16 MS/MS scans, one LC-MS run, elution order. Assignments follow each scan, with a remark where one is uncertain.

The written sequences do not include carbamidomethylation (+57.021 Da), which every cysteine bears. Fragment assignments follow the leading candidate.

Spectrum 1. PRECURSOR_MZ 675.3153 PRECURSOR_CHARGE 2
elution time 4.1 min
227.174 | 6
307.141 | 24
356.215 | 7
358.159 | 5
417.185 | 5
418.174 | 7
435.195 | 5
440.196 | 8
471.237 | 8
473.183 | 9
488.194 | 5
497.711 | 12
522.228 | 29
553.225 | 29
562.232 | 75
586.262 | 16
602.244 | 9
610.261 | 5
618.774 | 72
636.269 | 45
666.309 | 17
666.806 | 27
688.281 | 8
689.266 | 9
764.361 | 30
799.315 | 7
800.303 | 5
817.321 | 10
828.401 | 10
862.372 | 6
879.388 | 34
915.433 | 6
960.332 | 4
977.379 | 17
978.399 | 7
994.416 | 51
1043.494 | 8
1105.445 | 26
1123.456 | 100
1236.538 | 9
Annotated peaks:
| m/z | ion |
|---|---|
| 307.141 | y2 |
| 435.195 | y3 |
| 522.228 | y4 |
| 636.269 | y5 |
| 764.361 | y6 |
| 879.388 | y7 |
| 440.196 | y7++ |
| 994.416 | y8 |
| 497.711 | y8++ |
| 1123.456 | y9 |
| 562.232 | y9++ |
| 1236.538 | y10 |
| 618.774 | y10++ |
| 227.174 | b2 |
| 356.215 | b3 |
| 471.237 | b4 |
| 586.262 | b5 |
| 828.401 | b7 |
| 915.433 | b8 |
| 1043.494 | b9 |
| 417.185 | y3-H2O |
| 418.174 | y3-NH3 |
| 977.379 | y8-NH3 |
| 1105.445 | y9-H2O |
| 553.225 | y9-H2O++ |
| 610.261 | y10-NH3++ |
| 666.309 | parent-H2O++ |
| 666.806 | parent-NH3++ |
| 358.159 | int. IED |
| 473.183 | int. IEDD |
| 488.194 | int. EDDK |
Proposed sequence: LIEDDKNSQCK, confident
Error: -9.8 ppm
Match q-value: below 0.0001

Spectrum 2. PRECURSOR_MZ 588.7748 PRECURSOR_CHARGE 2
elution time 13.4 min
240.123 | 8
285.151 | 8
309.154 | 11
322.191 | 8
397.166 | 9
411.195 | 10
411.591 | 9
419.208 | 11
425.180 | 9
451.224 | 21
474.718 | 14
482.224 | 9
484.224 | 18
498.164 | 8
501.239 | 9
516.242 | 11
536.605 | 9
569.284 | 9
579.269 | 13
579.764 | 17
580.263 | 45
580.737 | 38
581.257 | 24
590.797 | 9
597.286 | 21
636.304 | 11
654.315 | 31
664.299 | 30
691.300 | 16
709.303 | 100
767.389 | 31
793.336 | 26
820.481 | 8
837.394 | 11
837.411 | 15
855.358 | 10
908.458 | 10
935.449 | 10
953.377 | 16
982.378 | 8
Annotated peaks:
| m/z | ion |
|---|---|
| 322.191 | y2 |
| 451.224 | y3 |
| 580.263 | y4 |
| 709.303 | y5 |
| 837.411 | y6 |
| 419.208 | y6++ |
| 597.286 | b5 |
| 855.358 | b7 |
| 691.300 | y5-H2O |
| 474.718 | y7-H2O++ |
| 579.269 | b5-H2O |
| 579.764 | parent-H2O++ |
Proposed sequence: [Gln->pyro-Glu]-QVEKEEEFR, confident
Error: -9.2 ppm
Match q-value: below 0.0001

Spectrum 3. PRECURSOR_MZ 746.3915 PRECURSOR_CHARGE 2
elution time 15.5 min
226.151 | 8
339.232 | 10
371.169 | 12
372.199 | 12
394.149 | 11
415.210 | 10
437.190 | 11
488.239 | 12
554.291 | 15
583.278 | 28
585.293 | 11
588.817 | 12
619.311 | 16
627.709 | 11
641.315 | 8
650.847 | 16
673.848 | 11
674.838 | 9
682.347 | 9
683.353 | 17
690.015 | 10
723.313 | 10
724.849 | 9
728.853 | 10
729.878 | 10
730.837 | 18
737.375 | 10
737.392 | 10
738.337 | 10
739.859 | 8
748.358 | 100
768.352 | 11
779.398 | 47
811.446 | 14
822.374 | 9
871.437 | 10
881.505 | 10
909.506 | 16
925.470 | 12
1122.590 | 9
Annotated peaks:
| m/z | ion |
|---|---|
| 583.278 | y5 |
| 682.347 | y6 |
| 779.398 | y7 |
| 226.151 | b2 |
| 909.506 | b8 |
| 737.392 | parent-H2O++ |
| 371.169 | int. PSW |
Proposed sequence: KPSWLTPVPDSHK, fairly confident
Error: -13.2 ppm
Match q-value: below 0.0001

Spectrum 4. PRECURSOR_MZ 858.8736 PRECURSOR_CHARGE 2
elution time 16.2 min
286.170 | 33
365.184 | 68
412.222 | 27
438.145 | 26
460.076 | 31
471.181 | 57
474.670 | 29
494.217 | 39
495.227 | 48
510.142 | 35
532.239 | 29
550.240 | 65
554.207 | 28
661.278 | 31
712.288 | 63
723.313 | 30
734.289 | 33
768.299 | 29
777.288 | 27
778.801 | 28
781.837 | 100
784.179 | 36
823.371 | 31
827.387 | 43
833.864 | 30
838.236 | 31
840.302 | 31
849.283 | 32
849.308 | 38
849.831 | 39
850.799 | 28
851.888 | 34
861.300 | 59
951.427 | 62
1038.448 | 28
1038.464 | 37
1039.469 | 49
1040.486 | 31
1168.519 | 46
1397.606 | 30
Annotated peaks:
| m/z | ion |
|---|---|
| 365.184 | y3 |
| 494.217 | y4 |
| 823.371 | y7 |
| 951.427 | y8 |
| 1038.464 | y9 |
| 1397.606 | y12 |
| 550.240 | b5 |
| 532.239 | b5-H2O |
| 661.278 | b6-H2O |
Proposed sequence: VGYTEESQTDIEAM[Oxidation]K, fairly confident
Error: -13.6 ppm
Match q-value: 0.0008

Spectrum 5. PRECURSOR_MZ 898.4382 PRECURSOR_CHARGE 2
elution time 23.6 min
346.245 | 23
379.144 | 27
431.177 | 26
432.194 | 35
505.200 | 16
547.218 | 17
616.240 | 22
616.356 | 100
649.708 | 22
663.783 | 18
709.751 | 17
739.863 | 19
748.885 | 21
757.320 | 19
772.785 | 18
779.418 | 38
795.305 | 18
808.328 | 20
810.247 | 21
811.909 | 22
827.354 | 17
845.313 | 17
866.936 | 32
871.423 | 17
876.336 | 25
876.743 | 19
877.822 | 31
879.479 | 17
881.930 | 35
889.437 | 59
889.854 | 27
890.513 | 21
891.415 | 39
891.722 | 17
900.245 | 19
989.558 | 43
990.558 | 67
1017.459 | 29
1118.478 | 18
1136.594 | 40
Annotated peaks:
| m/z | ion |
|---|---|
| 616.356 | y6 |
| 779.418 | y7 |
| 989.558 | y9 |
| 1136.594 | y10 |
| 1017.459 | b10 |
| 889.437 | parent-H2O++ |
Proposed sequence: SSQGATQM[Oxidation]PLYSSPVVK, fairly confident
Error: -11.3 ppm
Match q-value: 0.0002

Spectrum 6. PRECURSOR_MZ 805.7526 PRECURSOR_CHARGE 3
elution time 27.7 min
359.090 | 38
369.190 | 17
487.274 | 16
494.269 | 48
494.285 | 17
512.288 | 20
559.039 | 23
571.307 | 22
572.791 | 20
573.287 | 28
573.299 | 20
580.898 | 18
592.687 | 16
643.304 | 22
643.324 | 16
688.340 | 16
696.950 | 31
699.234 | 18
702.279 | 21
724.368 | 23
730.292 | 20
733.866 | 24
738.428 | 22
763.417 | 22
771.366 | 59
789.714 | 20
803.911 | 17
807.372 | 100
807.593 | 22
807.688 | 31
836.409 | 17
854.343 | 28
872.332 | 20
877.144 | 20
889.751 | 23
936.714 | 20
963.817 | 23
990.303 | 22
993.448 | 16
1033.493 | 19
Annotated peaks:
| m/z | ion |
|---|---|
| 643.324 | y6 |
| 771.366 | y7 |
| 494.269 | b10++ |
Proposed sequence: VQHAVVQPGAYQPGLVQPGADQR, tentative

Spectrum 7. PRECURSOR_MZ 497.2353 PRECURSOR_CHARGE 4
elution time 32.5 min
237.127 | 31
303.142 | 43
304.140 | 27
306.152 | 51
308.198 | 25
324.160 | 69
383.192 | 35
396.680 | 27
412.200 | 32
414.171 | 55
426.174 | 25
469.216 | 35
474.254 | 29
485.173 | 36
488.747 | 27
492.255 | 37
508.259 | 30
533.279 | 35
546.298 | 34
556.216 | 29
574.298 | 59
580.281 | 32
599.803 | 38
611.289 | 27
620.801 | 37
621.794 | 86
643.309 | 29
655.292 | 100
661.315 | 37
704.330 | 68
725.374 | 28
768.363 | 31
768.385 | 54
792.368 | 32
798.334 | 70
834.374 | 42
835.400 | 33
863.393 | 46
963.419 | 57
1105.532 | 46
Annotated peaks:
| m/z | ion |
|---|---|
| 303.142 | y2 |
| 834.374 | y7 |
| 963.419 | y8 |
| 704.330 | y12++ |
| 508.259 | b5 |
| 414.171 | y3-H2O |
| 611.289 | b12-H2O++ |
Proposed sequence: SSVHPAPPLHESMALEHF, fairly confident
Error: -17.3 ppm
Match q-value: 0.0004

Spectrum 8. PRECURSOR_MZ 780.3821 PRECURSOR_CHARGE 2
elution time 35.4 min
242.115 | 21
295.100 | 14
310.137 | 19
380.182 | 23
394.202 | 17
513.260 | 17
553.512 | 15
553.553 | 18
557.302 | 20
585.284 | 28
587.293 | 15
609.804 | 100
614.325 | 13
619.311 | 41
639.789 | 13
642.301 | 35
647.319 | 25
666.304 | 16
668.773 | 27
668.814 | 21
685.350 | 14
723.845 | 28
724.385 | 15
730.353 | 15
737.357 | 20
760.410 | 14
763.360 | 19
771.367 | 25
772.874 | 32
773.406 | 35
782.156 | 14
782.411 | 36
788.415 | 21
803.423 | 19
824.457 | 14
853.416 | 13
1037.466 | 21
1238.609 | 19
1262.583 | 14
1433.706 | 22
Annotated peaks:
| m/z | ion |
|---|---|
| 1262.583 | y11 |
| 513.260 | b5 |
| 642.301 | b6 |
Proposed sequence: TPVSQEDALNLMNK, tentative; else AVDATREAQELNSR, doubtful

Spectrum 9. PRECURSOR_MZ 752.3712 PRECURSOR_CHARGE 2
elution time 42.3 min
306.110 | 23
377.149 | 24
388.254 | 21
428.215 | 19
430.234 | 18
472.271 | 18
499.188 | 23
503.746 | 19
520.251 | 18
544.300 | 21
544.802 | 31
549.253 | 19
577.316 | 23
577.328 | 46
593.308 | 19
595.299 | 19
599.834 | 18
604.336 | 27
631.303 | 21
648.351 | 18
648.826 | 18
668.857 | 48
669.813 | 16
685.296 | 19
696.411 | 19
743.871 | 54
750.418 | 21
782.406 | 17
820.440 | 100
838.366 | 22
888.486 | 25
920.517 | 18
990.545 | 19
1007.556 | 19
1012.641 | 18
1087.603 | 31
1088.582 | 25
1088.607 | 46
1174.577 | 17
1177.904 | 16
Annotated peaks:
| m/z | ion |
|---|---|
| 577.328 | y5 |
| 648.351 | y6 |
| 820.440 | y8 |
| 990.545 | y10 |
| 1087.603 | y11 |
| 544.300 | y11++ |
| 838.366 | b8-H2O |
| 743.871 | parent-NH3++ |
Proposed sequence: [Acetyl]-MDQPAVATASTTLR, fairly confident
Error: -8.0 ppm
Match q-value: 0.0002

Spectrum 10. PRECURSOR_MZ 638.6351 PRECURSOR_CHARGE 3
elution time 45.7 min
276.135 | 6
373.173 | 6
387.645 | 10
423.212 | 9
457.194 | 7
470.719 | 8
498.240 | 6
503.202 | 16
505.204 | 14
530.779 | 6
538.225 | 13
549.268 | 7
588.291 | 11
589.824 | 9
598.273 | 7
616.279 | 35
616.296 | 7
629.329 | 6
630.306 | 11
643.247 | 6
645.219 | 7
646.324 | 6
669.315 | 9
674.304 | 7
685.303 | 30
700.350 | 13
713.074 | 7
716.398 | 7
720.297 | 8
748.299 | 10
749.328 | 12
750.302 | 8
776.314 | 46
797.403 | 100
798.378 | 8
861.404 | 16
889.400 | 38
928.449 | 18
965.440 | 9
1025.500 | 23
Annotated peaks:
| m/z | ion |
|---|---|
| 700.350 | y6 |
| 797.403 | y7 |
| 928.449 | y8 |
| 1025.500 | y9 |
| 503.202 | b4 |
| 616.296 | b5 |
| 776.314 | b6 |
| 889.400 | b7 |
| 598.273 | b5-H2O |
| 588.291 | a5 |
| 861.404 | a7 |
Proposed sequence: HFSMLCLPMPSEHSLK, fairly confident
Error: -8.5 ppm
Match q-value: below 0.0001

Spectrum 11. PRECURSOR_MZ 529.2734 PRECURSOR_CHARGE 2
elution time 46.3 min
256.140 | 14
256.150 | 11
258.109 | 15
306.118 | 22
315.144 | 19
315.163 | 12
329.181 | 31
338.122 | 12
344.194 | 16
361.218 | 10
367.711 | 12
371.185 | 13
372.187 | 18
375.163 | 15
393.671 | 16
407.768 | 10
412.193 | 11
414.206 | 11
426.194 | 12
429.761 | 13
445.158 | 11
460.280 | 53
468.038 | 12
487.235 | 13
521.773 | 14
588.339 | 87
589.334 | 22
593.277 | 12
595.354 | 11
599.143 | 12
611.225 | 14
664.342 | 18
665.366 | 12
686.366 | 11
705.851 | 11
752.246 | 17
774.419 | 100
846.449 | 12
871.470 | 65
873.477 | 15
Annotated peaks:
| m/z | ion |
|---|---|
| 361.218 | y3 |
| 460.280 | y4 |
| 588.339 | y5 |
| 774.419 | y6 |
| 871.470 | y7 |
| 344.194 | y3-NH3 |
| 256.140 | a2 |
| 315.144 | int. WQ |
| 315.163 | int. QVS |
| 412.193 | int. PWQ |
| 414.206 | int. WQV |
Proposed sequence: WPWQVSVR, confident
Error: -17.2 ppm
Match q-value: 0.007

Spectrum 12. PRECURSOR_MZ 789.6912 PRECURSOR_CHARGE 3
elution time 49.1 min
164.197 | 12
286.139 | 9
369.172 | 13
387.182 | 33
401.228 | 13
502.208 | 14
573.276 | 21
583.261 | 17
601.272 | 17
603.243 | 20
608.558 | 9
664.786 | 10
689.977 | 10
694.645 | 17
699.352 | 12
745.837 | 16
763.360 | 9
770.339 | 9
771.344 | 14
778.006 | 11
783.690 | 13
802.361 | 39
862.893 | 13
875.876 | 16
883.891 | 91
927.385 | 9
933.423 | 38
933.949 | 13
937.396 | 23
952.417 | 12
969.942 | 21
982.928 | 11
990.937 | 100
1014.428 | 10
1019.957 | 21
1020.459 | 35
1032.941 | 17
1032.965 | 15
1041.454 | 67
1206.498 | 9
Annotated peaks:
| m/z | ion |
|---|---|
| 802.361 | y14++ |
| 883.891 | y15++ |
| 933.423 | y16++ |
| 990.937 | y17++ |
| 1041.454 | y18++ |
| 694.645 | y18+++ |
| 286.139 | b3 |
| 387.182 | b4 |
| 502.208 | b5 |
| 601.272 | b6 |
| 1032.941 | y18-NH3++ |
| 369.172 | b4-H2O |
| 583.261 | b6-H2O |
| 783.690 | parent-H2O+++ |
Proposed sequence: DGLTDVYNKIHM[Oxidation]GNCAENTAK, fairly confident
Error: -4.8 ppm
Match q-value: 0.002

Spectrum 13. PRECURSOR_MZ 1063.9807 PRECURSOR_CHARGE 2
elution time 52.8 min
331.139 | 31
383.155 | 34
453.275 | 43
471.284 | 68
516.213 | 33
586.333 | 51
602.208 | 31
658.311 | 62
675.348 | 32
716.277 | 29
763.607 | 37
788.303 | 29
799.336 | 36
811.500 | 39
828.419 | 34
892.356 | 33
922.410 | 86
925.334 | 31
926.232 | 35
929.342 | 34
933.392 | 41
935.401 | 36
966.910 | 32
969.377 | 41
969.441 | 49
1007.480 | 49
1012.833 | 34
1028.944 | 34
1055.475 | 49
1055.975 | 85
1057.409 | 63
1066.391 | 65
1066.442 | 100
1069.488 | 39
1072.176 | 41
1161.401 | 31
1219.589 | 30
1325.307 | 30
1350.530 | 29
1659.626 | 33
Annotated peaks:
| m/z | ion |
|---|---|
| 969.441 | y8 |
| 1055.475 | parent-NH3++ |
| 1055.975 | parent-NH3++ iso1 |
Proposed sequence: NGLPSESNPYVFNGDFVDR, tentative

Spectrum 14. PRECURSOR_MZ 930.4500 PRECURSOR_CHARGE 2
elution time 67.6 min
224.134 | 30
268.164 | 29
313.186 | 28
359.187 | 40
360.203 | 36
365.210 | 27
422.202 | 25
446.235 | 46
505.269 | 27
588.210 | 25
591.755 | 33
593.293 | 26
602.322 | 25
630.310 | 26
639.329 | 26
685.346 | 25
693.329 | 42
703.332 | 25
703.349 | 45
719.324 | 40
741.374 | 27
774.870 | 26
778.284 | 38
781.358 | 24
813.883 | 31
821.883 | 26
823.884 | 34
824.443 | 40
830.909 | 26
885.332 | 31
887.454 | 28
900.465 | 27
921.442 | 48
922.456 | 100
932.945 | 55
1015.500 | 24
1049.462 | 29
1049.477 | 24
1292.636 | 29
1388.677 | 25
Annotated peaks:
| m/z | ion |
|---|---|
| 359.187 | y3 |
| 900.465 | y7 |
| 1015.500 | y8 |
| 830.909 | y13++ |
| 313.186 | b3 |
| 921.442 | parent-H2O++ |
Proposed sequence: QALQEQFDEWILDPK, fairly confident
Error: -13.3 ppm
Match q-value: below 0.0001

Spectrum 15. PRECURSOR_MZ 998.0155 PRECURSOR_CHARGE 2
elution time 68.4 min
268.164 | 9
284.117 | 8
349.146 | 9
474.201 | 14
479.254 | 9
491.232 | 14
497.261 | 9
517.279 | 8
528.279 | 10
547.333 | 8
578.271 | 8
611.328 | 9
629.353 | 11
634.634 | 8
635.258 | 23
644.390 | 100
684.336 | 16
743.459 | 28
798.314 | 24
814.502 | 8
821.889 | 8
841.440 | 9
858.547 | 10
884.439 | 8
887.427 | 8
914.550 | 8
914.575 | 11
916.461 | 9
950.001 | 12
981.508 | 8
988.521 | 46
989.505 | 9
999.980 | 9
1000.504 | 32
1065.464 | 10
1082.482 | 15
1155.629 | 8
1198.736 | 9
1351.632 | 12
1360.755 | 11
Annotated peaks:
| m/z | ion |
|---|---|
| 547.333 | y5 |
| 644.390 | y6 |
| 743.459 | y7 |
| 1360.755 | y13 |
| 635.258 | b5 |
| 798.314 | b6 |
| 1082.482 | b9 |
| 1351.632 | b12 |
| 989.505 | parent-NH3++ |
Proposed sequence: EDNLYYGNLGIVPSSIIK, tentative

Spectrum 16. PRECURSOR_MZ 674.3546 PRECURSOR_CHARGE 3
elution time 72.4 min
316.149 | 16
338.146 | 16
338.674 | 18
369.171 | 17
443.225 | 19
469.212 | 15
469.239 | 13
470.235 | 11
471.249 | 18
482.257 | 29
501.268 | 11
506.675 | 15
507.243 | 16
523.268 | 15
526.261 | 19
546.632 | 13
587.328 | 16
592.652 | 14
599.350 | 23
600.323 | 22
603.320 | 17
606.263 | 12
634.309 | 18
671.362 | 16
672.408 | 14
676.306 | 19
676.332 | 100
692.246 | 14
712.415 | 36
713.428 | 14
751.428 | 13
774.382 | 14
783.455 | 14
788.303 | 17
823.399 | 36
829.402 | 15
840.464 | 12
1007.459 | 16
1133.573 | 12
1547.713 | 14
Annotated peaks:
| m/z | ion |
|---|---|
| 676.332 | y6 |
| 338.674 | y6++ |
| 823.399 | y7 |
| 712.415 | b7 |
| 783.455 | b8 |
| 840.464 | b9 |
| 482.257 | b5-H2O |
| 316.149 | int. DTV |
Proposed sequence: LADTVVLAGGSTLFPGFAER, fairly confident
Error: -10.4 ppm
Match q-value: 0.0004

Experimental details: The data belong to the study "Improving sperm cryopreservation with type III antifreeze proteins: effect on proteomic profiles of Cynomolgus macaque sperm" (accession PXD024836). Conditions of this sample: organism: Macaca fascicularis; material: sperm. The proteins were cleaved with trypsin. Measurements were performed with timsTOF Pro as the instrument.